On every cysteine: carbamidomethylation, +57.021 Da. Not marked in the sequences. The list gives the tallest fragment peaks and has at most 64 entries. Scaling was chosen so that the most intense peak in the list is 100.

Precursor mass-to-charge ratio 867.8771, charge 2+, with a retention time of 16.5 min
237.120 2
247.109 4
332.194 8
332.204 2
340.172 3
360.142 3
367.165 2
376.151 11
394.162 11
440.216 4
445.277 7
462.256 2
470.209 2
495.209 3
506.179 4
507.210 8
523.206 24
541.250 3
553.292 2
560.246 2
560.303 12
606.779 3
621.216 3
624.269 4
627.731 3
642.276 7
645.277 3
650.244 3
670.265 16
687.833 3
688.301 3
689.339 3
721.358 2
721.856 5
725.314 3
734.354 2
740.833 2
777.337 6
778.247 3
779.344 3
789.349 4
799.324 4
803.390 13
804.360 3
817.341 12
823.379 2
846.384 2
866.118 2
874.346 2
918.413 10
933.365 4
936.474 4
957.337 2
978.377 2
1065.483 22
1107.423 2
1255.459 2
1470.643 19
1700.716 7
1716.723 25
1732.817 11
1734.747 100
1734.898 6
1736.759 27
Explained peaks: y3 at 332.19, y4 at 445.28, y5 at 560.30, y6 at 689.34, y7 at 803.39, y8 at 918.41, y9 at 1065.48, y10^2+ at 606.78, y12 at 1470.64, b3 at 394.16, b4 at 523.21, b5 at 670.27, b6 at 817.34, y13-18^2+ at 777.34, b2-18 at 247.11, b3-18 at 376.15, b6-18 at 799.32, a2 at 237.12, a4 at 495.21, a5 at 642.28, a6 at 789.35, prec at 1734.75, internal TEE at 360.14, internal TEEF at 507.21
Top candidate: YTEEFFDNEDLNAK [99%]
Calculated mass: 1733.7421 Da
Precursor mass error: -1.4 ppm
Backbone bonds with an ion: 10 of 13
Protein: Alpha-1,2-mannosyltransferase MNN2 (MNN2, P38069)
Stretches of unproven order: Y1-T2, N12-K14

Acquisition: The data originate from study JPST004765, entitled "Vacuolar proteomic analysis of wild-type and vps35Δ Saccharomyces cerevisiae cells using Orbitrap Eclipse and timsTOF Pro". Taxonomy: Saccharomyces cerevisiae. Recorded for this sample: strain: BY4741; material: isolated vacuoles; genotype: wild type; time: stationary phase. The digesting enzyme was trypsin.